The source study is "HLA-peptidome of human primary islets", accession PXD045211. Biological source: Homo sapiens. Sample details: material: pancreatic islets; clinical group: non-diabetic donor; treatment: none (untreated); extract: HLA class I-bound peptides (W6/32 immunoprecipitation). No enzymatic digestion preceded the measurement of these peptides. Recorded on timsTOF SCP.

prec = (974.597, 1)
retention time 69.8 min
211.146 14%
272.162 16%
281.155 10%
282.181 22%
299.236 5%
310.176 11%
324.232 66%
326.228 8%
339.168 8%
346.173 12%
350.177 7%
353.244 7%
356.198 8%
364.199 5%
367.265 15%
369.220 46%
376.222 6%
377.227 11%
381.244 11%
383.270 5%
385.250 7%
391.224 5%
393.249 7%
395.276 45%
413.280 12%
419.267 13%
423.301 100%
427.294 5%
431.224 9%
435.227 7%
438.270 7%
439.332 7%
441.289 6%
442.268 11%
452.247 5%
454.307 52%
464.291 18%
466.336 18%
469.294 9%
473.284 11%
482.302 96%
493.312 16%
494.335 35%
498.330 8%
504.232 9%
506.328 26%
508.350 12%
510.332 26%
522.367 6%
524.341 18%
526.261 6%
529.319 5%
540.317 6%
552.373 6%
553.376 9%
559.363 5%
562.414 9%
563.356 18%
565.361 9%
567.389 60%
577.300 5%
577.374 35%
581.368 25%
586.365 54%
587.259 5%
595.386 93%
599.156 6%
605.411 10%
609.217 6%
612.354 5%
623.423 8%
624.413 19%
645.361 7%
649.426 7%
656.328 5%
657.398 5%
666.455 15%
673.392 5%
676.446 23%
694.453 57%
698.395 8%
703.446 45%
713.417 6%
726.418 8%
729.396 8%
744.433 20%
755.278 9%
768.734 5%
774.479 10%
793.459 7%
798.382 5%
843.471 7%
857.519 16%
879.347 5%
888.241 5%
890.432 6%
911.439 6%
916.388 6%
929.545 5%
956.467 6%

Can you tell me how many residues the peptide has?
The peptide is 9 residues long.

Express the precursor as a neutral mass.
973.590 Da, which is the difference m/z − 1.00728 multiplied by 1.

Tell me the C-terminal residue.
Valine (V).

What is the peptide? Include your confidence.
- SLAPIIVYV, probability 0.99

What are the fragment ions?
272.162 b3, 281.155 y2, 282.181 internal-LAP, 324.232 internal-PII, 369.220 b4, 376.222 internal-IVY, 423.301 internal-PIIV, 454.307 a5, 464.291 b5-H2O, 482.302 b5, 493.312 y4, 567.389 a6, 577.374 b6-H2O, 586.365 internal-PIIVY, 595.386 b6, 666.455 a7, 676.446 b7-H2O, 694.453 b7, 703.446 y6, 774.479 y7, 857.519 b8

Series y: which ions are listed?
y2, y4, y6 and y7.

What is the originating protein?
Voltage-dependent L-type calcium channel subunit beta-2 (CACNB2, Q08289), residues 388 to 396.

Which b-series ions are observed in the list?
b3, b4, b5, b6, b7 and b8.

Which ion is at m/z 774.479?
What appears at m/z 774.479 is y7, namely the last 7 residues (APIIVYV), charge 1+.